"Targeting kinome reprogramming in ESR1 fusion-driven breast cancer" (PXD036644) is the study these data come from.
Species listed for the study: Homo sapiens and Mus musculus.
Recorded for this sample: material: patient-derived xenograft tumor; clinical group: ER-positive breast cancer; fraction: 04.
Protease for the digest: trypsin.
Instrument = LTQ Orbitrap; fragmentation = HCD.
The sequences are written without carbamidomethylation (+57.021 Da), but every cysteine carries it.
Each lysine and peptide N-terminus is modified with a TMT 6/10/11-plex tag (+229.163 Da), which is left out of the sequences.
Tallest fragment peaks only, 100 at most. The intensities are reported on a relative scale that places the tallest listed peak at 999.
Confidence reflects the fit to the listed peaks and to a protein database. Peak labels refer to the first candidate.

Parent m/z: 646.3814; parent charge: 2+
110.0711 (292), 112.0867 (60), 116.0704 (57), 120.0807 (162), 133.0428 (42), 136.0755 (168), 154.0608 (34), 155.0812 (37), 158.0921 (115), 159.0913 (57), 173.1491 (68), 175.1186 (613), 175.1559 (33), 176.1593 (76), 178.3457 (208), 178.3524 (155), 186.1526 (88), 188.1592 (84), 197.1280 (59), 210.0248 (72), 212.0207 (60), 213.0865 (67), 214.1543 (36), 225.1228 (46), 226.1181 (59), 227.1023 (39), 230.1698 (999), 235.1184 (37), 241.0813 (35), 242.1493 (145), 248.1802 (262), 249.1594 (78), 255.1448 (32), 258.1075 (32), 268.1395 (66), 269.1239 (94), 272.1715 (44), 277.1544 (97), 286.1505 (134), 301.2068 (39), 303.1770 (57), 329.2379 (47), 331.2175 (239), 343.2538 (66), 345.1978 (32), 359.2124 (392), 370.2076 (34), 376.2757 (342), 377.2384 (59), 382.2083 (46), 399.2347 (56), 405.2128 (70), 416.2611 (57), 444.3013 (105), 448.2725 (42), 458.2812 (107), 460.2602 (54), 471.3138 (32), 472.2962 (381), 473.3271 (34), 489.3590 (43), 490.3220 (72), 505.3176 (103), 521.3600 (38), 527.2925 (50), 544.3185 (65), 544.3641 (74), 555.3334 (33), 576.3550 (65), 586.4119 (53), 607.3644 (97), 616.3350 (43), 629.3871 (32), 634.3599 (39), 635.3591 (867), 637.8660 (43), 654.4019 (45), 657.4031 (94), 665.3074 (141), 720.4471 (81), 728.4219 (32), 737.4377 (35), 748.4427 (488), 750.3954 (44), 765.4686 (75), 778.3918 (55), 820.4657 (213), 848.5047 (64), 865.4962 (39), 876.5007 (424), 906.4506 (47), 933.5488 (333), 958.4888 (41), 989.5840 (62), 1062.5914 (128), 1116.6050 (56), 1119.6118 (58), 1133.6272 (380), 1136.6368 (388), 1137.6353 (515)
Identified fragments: y1 +R = 175.12 | y2 +Q = 303.18 | y3 +L = 416.26 | y4 +Q = 544.32 | y5 +I = 657.40 | y6 +Y = 820.47 | y7 +I = 933.55 | b1 +E = 359.21 | b2 +I = 472.30 | b3 +Y = 635.36 | b4 +I = 748.44 | b5 +Q = 876.50 | b6 +L = 989.58 | y1-NH3 = 158.09 | y2-NH3 = 286.15 | y3-NH3 = 399.23 | y4-NH3 = 527.29 | a1 = 331.22 | a2 = 444.30 | a3 = 607.36 | a4 = 720.45 | a5 = 848.50 | prec-NH3(2+) = 637.87 | int(QLQ) = 370.21 | int(YIQ) = 405.21 | imm R-NH3 = 112.09 | imm Y = 136.08 | intact tag = 230.17
Peptide candidates:
  EIYIQLQR (0.99)
Formula: C56[13C]4H99N14[15N]O16
Precursor mass error: -1.3 ppm
Matched intensity: 50%
Cleavages seen: 7 of 7
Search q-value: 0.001
From protein: EH domain-containing protein 4 (EHD4, Q9H223)
Protein positions: 340-347
Taxon: Homo sapiens
Cleavage: one end was not made by the enzyme
Residues the ladder does not order: none